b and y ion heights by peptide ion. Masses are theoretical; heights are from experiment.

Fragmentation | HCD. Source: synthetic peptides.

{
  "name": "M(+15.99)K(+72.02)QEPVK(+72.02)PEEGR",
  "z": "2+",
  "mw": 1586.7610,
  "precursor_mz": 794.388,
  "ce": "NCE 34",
  "msms": [[175.119, 11, "y(1)"], [232.140, 12, "y(2)"], [348.159, 45, "b(2)"], [361.183, 6, "y(3)"], [394.201, 3, "y(6)++"], [476.217, 27, "b(3)"], [490.226, 2, "y(4)"], [492.261, 4, "y(8)++"], [587.278, 73, "y(5)"], [605.260, 16, "b(4)"], [787.394, 20, "y(6)"], [801.381, 2, "b(6)"], [886.463, 4, "y(7)"], [983.516, 100, "y(8)"], [1001.497, 3, "b(7)"], [1112.558, 28, "y(9)"], [1240.617, 27, "y(10)"], [1440.733, 2, "y(11)"]]
}

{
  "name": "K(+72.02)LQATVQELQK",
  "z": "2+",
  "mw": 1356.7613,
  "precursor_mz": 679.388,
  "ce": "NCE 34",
  "msms": [[147.113, 80, "y(1)"], [275.171, 21, "y(2)"], [314.207, 69, "b(2)"], [357.213, 9, "b(6)++"], [388.255, 34, "y(3)"], [442.266, 47, "b(3)"], [517.298, 24, "y(4)"], [645.357, 44, "y(5)"], [744.425, 29, "y(6)"], [845.473, 57, "y(7)"], [916.510, 86, "y(8)"], [1044.568, 100, "y(9)"], [1157.652, 36, "y(10)"]]
}

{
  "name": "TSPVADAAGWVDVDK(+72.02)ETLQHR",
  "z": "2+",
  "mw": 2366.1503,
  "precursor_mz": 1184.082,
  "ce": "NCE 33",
  "msms": [[175.119, 61, "y(1)"], [312.178, 36, "y(2)"], [654.368, 30, "y(5)"], [783.411, 20, "y(6)"], [983.527, 100, "y(7)"], [1098.554, 56, "y(8)"], [1133.559, 19, "y(20)++"], [1197.622, 63, "y(9)"], [1312.649, 80, "y(10)"], [1411.718, 81, "y(11)"], [1597.797, 55, "y(12)"], [1654.818, 80, "y(13)"], [1725.855, 46, "y(14)"], [1796.893, 23, "y(15)"]]
}

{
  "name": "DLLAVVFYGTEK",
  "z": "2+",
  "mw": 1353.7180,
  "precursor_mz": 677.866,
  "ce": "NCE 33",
  "msms": [[147.113, 12, "y(1)"], [229.118, 100, "b(2)"], [276.155, 9, "y(2)"], [342.202, 71, "b(3)"], [377.203, 14, "y(3)"], [413.239, 43, "b(4)"], [434.225, 32, "y(4)"], [512.308, 9, "b(5)"], [597.288, 40, "y(5)"], [744.356, 61, "y(6)"], [758.445, 10, "b(7)"], [843.425, 75, "y(7)"], [942.493, 58, "y(8)"], [1013.530, 71, "y(9)"], [1126.614, 18, "y(10)"]]
}

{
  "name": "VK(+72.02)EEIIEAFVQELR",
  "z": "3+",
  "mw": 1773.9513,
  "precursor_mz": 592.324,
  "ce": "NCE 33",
  "msms": [[175.119, 20, "y(1)"], [273.156, 2, "y(4)++"], [288.203, 32, "y(2)"], [300.192, 26, "b(2)"], [322.690, 6, "y(5)++"], [336.184, 1, "b(5)++"], [392.726, 8, "b(6)++"], [396.224, 2, "y(6)++"], [417.246, 25, "y(3)"], [429.234, 19, "b(3)"], [431.743, 1, "y(7)++"], [457.247, 10, "b(7)++"], [492.766, 3, "b(8)++"], [545.304, 100, "y(4)"], [558.277, 47, "b(4)"], [644.373, 98, "y(5)"], [671.361, 64, "b(5)"], [784.445, 26, "b(6)"], [791.441, 74, "y(6)"], [862.478, 60, "y(7)"], [913.488, 13, "b(7)"], [984.525, 11, "b(8)"], [991.521, 45, "y(8)"], [1104.605, 3, "y(9)"], [1131.593, 1, "b(9)"]]
}

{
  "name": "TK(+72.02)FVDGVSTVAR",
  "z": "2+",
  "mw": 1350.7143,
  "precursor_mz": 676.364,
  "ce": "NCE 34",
  "msms": [[175.119, 20, "y(1)"], [246.156, 3, "y(2)"], [302.171, 52, "b(2)"], [345.224, 2, "y(3)"], [446.272, 2, "y(4)"], [449.239, 28, "b(3)"], [452.248, 2, "y(9)++"], [453.732, 1, "b(8)++"], [533.304, 12, "y(5)"], [548.308, 1, "b(4)"], [632.373, 4, "y(6)"], [663.335, 1, "b(5)"], [689.394, 46, "y(7)"], [804.421, 49, "y(8)"], [903.489, 51, "y(9)"], [906.457, 13, "b(8)"], [1050.558, 100, "y(10)"]]
}

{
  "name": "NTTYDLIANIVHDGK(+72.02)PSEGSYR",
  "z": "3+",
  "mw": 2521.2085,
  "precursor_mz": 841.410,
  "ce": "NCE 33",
  "msms": [[175.119, 26, "y(1)"], [216.098, 58, "b(2)"], [317.146, 5, "b(3)"], [338.182, 2, "y(2)"], [398.185, 5, "y(7)++"], [425.214, 2, "y(3)"], [482.236, 21, "y(4)"], [595.236, 3, "b(5)"], [611.278, 5, "y(5)"], [652.797, 39, "y(11)++"], [698.310, 9, "y(6)"], [702.331, 15, "y(12)++"], [708.320, 3, "b(6)"], [758.873, 9, "y(13)++"], [795.363, 100, "y(7)"], [815.895, 18, "y(14)++"], [851.413, 50, "y(15)++"], [907.955, 30, "y(16)++"], [956.476, 2, "b(17)++"], [964.497, 25, "y(17)++"], [995.479, 6, "y(8)"], [1022.011, 39, "y(18)++"], [1052.501, 66, "y(9)"], [1103.542, 28, "y(19)++"], [1154.066, 23, "y(20)++"], [1167.528, 51, "y(10)"], [1304.587, 77, "y(11)"], [1403.655, 41, "y(12)"], [1516.739, 6, "y(13)"], [1527.744, 3, "b(14)"], [1630.782, 11, "y(14)"], [1701.819, 13, "y(15)"], [1814.903, 2, "y(16)"]]
}

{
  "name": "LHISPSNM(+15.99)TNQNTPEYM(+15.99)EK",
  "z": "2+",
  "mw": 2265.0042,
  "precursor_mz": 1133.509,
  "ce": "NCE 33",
  "msms": [[147.113, 9, "y(1)"], [251.150, 100, "b(2)"], [364.234, 53, "b(3)"], [423.191, 9, "y(3)"], [451.266, 22, "b(4)"], [586.254, 15, "y(4)"], [812.349, 37, "y(6)"], [1239.579, 7, "b(11)"], [1370.589, 8, "y(11)"]]
}

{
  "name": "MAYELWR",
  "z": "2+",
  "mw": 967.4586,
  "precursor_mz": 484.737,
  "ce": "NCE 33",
  "msms": [[175.119, 44, "y(1)"], [203.085, 24, "b(2)"], [361.198, 15, "y(2)"], [366.148, 4, "b(3)"], [474.282, 42, "y(3)"], [603.325, 43, "y(4)"], [766.388, 100, "y(5)"], [837.425, 77, "y(6)"]]
}